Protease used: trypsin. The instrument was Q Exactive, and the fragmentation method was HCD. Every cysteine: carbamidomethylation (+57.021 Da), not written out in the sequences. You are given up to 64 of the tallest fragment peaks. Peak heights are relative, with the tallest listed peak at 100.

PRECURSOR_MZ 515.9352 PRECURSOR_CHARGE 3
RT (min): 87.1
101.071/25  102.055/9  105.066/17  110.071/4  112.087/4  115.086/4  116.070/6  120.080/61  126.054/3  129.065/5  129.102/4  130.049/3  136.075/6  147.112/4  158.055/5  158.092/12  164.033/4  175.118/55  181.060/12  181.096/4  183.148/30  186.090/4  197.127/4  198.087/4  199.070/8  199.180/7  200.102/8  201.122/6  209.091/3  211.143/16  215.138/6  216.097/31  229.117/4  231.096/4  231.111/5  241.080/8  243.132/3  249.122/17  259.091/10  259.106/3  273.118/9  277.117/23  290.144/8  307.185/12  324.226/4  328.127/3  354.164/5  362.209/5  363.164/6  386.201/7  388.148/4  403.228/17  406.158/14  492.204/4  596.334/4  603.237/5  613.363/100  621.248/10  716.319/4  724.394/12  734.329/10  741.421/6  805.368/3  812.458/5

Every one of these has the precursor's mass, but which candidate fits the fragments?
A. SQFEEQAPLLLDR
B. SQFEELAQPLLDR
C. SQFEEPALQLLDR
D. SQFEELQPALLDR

SQFEELAQPLLDR (B). Matched fragment ions of the b and y series: 7 for A, 13 for B, 7 for C and 9 for D.

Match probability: 99%
Peak identities:
613.36 y5
120.08 F immonium
175.12 y1
216.10 b2
183.15 int(PL-28)
101.07 Q immonium
277.12 int(FE)
249.12 int(FE-28)
403.23 y3
211.14 int(PL)
406.16 int(FEE)
158.09 y1-17
307.19 y5(2+)
724.39 y6-17
259.09 int(EE)
734.33 b6
621.25 b5
102.06 E immonium
273.12 y2-17
241.08 int(EE-18)
290.14 y2
200.10 int(AQ)
199.07 b2-17
386.20 y3-17
363.16 b3
741.42 y6
215.14 int(EL-28)
201.12 int(LD-28)
362.21 y6-18(2+)
812.46 y7
603.24 b5-18
229.12 int(LD)
112.09 R-17 immonium
198.09 b2-18
716.32 b6-18
596.33 y5-17
324.23 int(PLL)
492.20 b4
231.10 int(EE-28)
388.15 int(FEE-18)
805.37 b7
243.13 int(EL)
259.11 int(FE-18)